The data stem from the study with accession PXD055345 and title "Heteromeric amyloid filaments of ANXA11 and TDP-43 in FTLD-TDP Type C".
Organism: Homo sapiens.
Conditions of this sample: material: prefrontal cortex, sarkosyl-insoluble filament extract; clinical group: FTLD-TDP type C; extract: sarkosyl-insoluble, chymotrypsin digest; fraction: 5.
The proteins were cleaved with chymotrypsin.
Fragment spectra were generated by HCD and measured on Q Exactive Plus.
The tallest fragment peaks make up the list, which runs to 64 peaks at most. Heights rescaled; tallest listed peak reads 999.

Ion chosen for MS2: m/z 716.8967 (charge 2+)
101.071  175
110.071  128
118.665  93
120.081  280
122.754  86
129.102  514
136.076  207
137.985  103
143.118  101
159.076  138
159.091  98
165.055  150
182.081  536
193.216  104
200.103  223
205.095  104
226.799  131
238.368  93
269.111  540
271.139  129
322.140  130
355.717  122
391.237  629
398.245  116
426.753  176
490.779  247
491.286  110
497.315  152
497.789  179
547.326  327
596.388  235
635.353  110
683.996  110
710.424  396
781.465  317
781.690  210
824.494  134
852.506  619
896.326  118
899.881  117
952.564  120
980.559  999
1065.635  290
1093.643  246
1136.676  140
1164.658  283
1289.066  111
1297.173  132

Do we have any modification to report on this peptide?
Modifications to report: none.

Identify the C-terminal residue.
Y, tyrosine.

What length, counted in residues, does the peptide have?
Peptide length = 14 residues.

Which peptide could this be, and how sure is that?
ARAVVVNAAQLASY 0.99

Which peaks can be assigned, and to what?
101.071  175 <Imm-Q>
110.071  128 <?>
118.665  93 <?>
120.081  280 <?>
122.754  86 <?>
129.102  514 <?>
136.076  207 <Imm-Y>
137.985  103 <?>
143.118  101 <?>
159.076  138 <internal AS>
159.091  98 <?>
165.055  150 <?>
182.081  536 <y1>
193.216  104 <?>
200.103  223 <internal AQ>
205.095  104 <?>
226.799  131 <?>
238.368  93 <?>
269.111  540 <y2>
271.139  129 <internal AAQ>
322.140  130 <y3-H2O>
355.717  122 <b7 2+>
391.237  629 <b8 2+>
398.245  116 <b4>
426.753  176 <b9 2+>
490.779  247 <b10 2+>
491.286  110 <?>
497.315  152 <b5>
497.789  179 <?>
547.326  327 <b11 2+>
596.388  235 <b6>
635.353  110 <?>
683.996  110 <?>
710.424  396 <b7>
781.465  317 <b8>
781.690  210 <?>
824.494  134 <?>
852.506  619 <b9>
896.326  118 <?>
899.881  117 <?>
952.564  120 <a10>
980.559  999 <b10>
1065.635  290 <?>
1093.643  246 <b11>
1136.676  140 <?>
1164.658  283 <b12>
1289.066  111 <?>
1297.173  132 <?>

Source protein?
Mitochondrial 2-oxoglutarate/malate carrier protein (SLC25A11, Q02978), residues 189 to 202.